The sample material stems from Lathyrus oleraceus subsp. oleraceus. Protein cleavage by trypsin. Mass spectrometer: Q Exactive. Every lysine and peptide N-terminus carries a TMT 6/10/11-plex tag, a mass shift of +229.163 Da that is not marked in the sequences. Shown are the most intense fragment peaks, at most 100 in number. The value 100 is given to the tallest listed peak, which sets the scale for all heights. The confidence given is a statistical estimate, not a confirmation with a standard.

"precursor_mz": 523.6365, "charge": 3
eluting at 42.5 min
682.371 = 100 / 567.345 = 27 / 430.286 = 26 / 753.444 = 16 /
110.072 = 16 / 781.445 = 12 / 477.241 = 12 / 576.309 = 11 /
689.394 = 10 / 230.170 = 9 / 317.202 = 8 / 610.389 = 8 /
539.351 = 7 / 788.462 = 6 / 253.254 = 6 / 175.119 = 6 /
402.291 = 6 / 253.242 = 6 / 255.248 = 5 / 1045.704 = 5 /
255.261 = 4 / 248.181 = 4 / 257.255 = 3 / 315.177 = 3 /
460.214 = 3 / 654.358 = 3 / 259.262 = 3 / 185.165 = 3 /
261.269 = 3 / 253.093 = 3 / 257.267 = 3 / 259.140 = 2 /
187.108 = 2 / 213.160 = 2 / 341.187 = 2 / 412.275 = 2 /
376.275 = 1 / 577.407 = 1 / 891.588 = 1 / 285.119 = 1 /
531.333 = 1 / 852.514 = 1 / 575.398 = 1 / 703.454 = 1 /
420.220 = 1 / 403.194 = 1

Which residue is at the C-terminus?
Arginine, R.

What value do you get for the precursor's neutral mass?
By the relation M = (m/z − 1.00728) × 3, M is 1567.888 Da.

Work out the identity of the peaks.
ion	m/z
y1 +R	175.119
y4 +GST	420.220
y5 +G	477.241
y6 +V	576.309
y7 +L	689.394
y8 +V	788.462
b1 +S	317.202
b2 +I	430.286
b3 +H	567.345
b4 +D	682.371
b5 +V	781.445
y2-NH3	259.140
y4-NH3	403.194
y5-NH3	460.214
b2-H2O	412.275
a2	402.291
a3	539.351
a5	753.444
internal VL-CO	185.165
internal VL	213.160
internal HD	253.093
immonium H	110.072
cleaved tag	230.170

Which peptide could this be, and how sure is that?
{"SIHDVVLVGGSTR": "almost certain, 99%"}

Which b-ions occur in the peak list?
b1, b2, b3, b4 and b5.

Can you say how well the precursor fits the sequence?
Computed m/z 523.6368, giving -0.5 ppm error.